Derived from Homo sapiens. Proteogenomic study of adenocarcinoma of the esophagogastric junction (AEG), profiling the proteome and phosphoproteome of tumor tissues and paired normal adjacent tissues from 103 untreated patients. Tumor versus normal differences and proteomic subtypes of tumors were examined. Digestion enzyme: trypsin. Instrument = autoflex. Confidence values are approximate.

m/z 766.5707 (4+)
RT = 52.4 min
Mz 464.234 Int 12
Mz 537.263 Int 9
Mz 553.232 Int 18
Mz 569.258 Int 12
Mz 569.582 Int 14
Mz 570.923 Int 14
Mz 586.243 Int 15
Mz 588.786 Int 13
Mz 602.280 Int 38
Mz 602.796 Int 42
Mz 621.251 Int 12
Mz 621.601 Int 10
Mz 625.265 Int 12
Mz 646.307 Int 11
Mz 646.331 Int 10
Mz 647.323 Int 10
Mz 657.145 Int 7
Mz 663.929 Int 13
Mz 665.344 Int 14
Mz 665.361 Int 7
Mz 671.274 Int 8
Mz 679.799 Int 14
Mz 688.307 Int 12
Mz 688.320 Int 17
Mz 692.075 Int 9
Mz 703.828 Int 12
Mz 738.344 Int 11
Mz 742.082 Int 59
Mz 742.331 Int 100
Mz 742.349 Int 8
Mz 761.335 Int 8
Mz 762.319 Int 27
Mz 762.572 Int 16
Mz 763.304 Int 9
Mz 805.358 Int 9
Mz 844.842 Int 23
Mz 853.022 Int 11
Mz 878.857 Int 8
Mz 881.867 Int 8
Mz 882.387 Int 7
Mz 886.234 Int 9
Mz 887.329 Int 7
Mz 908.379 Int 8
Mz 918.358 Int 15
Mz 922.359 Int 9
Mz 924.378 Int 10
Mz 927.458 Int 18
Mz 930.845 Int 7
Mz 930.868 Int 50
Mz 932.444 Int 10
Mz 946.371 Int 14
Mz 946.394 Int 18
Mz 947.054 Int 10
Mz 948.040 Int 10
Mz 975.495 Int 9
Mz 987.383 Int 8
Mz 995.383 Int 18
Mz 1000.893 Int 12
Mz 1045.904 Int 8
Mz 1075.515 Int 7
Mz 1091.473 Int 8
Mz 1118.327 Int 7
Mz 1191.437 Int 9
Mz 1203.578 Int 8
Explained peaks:
y9: 975.495
y11^2: 602.796
y12^2: 646.331
y13^2: 703.828
y14^2: 761.335
y15^2: 844.842
y17^2: 930.868
y18^2: 995.383
y18^3: 663.929
y25^3: 946.371
b6: 665.361
b8: 927.458
b8^2: 464.234
b10: 1203.578
b10^2: 602.280
b12^2: 688.307
y17-H3PO4^2: 881.867
y17-NH3^2: 922.359
y18-H3PO4^2: 946.394
y21-NH3^2: 1191.437
parent-H3PO4^4: 742.082
parent-NH3^4: 762.319
parent-H3PO4^4 isotope: 742.331
parent-NH3^4 isotope: 762.572
Best match: LLSVHDFDFEGDS(+79.97)DDSTQPQGHSLHLS (70%); else LLSVHDFDFEGDSDDS(+79.97)TQPQGHSLHLS (10%); else LLSVHDFDFEGDSDDST(+79.97)QPQGHSLHLS (5%)
The doubt is over which residue is modified.
Source protein: Melanophilin (MLPH, Q9BV36) | Taxon: Homo sapiens